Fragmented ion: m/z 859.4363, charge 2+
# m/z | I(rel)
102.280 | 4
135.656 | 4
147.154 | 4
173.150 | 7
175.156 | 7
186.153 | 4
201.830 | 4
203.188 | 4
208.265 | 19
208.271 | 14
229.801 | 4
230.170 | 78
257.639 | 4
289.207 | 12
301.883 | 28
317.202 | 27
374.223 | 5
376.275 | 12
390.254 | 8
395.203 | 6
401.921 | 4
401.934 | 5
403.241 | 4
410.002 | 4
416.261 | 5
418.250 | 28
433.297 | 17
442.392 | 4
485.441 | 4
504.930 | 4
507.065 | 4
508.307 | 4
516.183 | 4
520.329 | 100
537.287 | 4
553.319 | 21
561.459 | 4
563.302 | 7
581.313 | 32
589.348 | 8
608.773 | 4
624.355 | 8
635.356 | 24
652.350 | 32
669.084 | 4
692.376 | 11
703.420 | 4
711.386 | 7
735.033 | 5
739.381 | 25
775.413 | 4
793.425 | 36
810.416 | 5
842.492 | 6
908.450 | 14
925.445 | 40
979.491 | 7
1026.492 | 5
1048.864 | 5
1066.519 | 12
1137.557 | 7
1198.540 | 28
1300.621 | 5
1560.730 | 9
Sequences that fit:
* [TMT6plex]-STYASADTGDSGK[TMT6plex]	confident, 99%
Modifications: a TMT 6/10/11-plex tag on the N-terminus and a TMT 6/10/11-plex tag on K13; Formula: C66[13C]8H118N16[15N]2O28; Bond coverage: 12 of 12; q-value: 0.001; Source protein: Myosin-6 (Myh6, Q02566); Position in protein: 623-635; Organism: Mus musculus; Measured neutral mass: 1716.858 Da
Marked peaks: 520.329 -> y3 | 230.170 -> cleaved tag | 925.445 -> b7 | 793.425 -> y6 | 652.350 -> b4 | 581.313 -> b3 | 1198.540 -> b10 | 418.250 -> b2 | 317.202 -> b1 | 739.381 -> b5 | 635.356 -> y4 | 553.319 -> a3 | 433.297 -> y2 | 908.450 -> y7 | 289.207 -> a1 | 1066.519 -> y9 | 376.275 -> y1 | 692.376 -> y5 | 624.355 -> a4 | 390.254 -> a2 | 711.386 -> a5 | 1137.557 -> y10 | 563.302 -> b3-H2O | 979.491 -> y8 | 1300.621 -> y11 | 810.416 -> b6 | 1026.492 -> b8 | 775.413 -> y6-H2O

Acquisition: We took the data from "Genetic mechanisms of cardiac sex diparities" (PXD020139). Source species: Mus musculus. The sample: material: heart; mixed conditions: sexes and strains or genotypes in one TMT set; fraction: 3. The digestion used trypsin. Instrument and fragmentation method: Q Exactive HF, HCD.